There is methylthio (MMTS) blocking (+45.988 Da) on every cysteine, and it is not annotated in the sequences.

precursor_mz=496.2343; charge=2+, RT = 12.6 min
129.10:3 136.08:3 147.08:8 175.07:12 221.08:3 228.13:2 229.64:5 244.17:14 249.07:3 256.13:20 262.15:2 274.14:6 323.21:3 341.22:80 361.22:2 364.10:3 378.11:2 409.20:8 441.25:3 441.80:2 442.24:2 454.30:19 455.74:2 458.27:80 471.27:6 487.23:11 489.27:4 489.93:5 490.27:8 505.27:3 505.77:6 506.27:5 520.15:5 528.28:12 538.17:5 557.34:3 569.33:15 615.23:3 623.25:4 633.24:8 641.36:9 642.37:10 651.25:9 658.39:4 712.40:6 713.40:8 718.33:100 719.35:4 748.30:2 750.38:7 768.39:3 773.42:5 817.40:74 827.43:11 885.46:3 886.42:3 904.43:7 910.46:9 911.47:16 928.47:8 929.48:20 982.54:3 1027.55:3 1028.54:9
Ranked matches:
1) SSVCDIPPK, probability 99%
Mods: only the fixed ones
Monoisotopic mass: 990.4514 Da
Explained intensity: 59%
Bond coverage: 7 of 8
Protein's organism: Trypanosoma brucei
Neutral mass: 990.454 Da
Order taken from the database: P8-K9
Peak annotations:
244.17: y2
341.22: y3
454.30: y4
569.33: y5
718.33: y6
817.40: y7
409.20: y7++
904.43: y8
175.07: b2
274.14: b3
538.17: b5
651.25: b6
748.30: b7
129.10: y1-H2O
323.21: y3-H2O
886.42: y8-H2O
256.13: b3-H2O
520.15: b5-H2O
633.24: b6-H2O
147.08: a2
623.25: a6
487.23: p-H2O++
221.08: internal VC-CO
249.07: internal VC
364.10: internal VCD
378.11: internal CDI

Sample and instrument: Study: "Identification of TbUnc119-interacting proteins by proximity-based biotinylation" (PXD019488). Organism(s): Trypanosoma brucei. Recorded for this sample: strain: procyclic form; material: cells; genotype: N-terminal BioID2 fusion of TbUnc119 (3HA-BioID2-TbUnc119), cumate-inducible; treatment: proximity biotinylation bait: TbUnc119; extract: streptavidin affinity-purified biotinylated proteins, on-bead trypsin digest. Protein cleavage by trypsin. MS instrument: TripleTOF 5600.